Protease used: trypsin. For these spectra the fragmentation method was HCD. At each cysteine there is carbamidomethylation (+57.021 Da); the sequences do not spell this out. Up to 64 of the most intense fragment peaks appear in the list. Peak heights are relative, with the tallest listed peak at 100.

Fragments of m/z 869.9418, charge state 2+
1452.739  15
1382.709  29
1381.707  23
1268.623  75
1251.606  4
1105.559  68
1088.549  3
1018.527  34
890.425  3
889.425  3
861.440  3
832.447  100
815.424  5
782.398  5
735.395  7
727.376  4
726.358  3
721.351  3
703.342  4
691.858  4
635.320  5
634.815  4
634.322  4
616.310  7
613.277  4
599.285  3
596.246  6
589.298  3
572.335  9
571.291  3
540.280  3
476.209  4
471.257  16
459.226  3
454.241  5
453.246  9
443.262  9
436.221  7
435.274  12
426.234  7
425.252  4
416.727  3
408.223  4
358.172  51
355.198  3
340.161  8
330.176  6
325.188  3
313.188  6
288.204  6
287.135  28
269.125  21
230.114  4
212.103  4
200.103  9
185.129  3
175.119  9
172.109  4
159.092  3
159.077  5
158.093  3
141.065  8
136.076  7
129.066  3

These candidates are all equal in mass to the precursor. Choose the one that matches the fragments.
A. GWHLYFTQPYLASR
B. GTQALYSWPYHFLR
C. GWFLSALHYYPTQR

B. A count of matched b and y ions gives 1 for A, 18 for B and 1 for C.

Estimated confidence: 99%
Marked peaks: immonium Y (136.076); b2-H2O+ (141.065); y1-NH3+ (158.093); b2+ (159.077); immonium W (159.092); int. QA-CO (172.109); y1+ (175.119); int. AL (185.129); int. QA (200.103); int. TQ-H2O (212.103); int. TQ (230.114); b3-H2O+ (269.125); b3+ (287.135); y2+ (288.204); int. QAL (313.188); a4+ (330.176); b4-H2O+ (340.161); b4+ (358.172); y3+ (435.274); a5+ (443.262); b5-H2O+ (453.246); b5+ (471.257); y4+ (572.335); b6-H2O+ (616.310); b6+ (634.322); y9++ (634.815); y9++ 13C (635.320); b7-H2O+ (703.342); b7+ (721.351); y5+ (735.395); y12-NH3++ (782.398); y6-NH3+ (815.424); y6+ (832.447); b8-H2O+ (889.425); b8-H2O+ 13C (890.425); y7+ (1018.527); y8+ (1105.559); y9-NH3+ (1251.606); y9+ (1268.623); y10+ (1381.707); y10+ 13C (1382.709); y11+ (1452.739)